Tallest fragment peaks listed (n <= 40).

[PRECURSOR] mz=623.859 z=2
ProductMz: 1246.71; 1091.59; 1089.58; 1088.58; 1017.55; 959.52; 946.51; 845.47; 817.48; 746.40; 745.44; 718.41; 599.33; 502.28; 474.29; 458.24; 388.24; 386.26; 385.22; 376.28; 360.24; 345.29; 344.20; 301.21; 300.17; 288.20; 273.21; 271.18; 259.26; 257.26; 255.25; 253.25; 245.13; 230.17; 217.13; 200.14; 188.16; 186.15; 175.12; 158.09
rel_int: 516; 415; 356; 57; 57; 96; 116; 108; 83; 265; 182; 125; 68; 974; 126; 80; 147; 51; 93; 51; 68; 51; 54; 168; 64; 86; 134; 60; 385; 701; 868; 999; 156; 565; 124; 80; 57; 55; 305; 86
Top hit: [TMT6plex]-ASNPFVNLR, 99%
Chemical formula: C53[13C]4H92N15[15N]O15
Theoretical neutral mass: 1245.7033 Da
Cleavages seen: 8 of 8
Order taken from the database: none
Assigned peaks:
* 158.09 = y_1-NH3
* 175.12 = y_1
* 230.17 = whole tag
* 271.18 = y_2-NH3
* 273.21 = a_1
* 288.20 = y_2
* 301.21 = b_1
* 344.20 = internal PFV
* 360.24 = a_2
* 385.22 = y_3-NH3
* 388.24 = b_2
* 458.24 = internal NPFV
* 474.29 = a_3
* 502.28 = b_3
* 599.33 = b_4
* 718.41 = a_5
* 745.44 = y_6
* 746.40 = b_5
* 817.48 = a_6
* 845.47 = b_6
* 946.51 = y_8
* 959.52 = b_7
* 1246.71 = precursor

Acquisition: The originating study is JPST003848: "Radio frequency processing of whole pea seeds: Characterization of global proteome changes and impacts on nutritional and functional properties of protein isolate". Source organism: Lathyrus oleraceus subsp. oleraceus. Enzyme used for proteolysis: trypsin. Acquisition was done on Q Exactive.